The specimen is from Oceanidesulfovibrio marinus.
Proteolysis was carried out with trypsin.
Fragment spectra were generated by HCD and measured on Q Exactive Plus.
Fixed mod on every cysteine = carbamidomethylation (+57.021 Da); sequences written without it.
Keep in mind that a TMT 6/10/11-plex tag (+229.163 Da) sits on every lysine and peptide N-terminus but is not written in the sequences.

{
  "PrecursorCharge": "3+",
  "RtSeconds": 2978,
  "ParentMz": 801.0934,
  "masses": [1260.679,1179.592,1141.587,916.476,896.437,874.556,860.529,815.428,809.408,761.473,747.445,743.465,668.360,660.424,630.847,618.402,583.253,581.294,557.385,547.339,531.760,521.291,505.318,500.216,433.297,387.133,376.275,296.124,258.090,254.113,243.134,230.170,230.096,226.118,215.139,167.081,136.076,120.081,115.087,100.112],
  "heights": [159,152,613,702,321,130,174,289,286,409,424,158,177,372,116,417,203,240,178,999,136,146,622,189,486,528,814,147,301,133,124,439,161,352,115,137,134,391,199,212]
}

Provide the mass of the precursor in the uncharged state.
By the relation M = (m/z − 1.00728) × 3, M is 2400.258 Da.

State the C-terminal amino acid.
Lysine (K)

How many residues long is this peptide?
Residue count: 16.

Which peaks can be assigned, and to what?
376.275 y1; 433.297 y2; 547.339 y3; 660.424 y4; 761.473 y5; 874.556 y6; 1260.679 y9; 630.847 y9++; 521.291 b2; 668.360 b3; 815.428 b4; 916.476 b5; 1141.587 b7; 743.465 y5-H2O; 215.139 internal LT; 226.118 internal PQ; 230.096 internal PC-CO; 243.134 internal EL; 258.090 internal PC; 387.133 internal PCE; 500.216 internal PCEL; 120.081 Imm-F; 136.076 Imm-Y; 230.170 cleaved tag

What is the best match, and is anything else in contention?
* YQFFTPQPCELTINGK (confidence 99%)

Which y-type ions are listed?
y1, y2, y3, y4, y5, y6 and y9.

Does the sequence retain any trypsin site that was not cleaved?
No site was missed.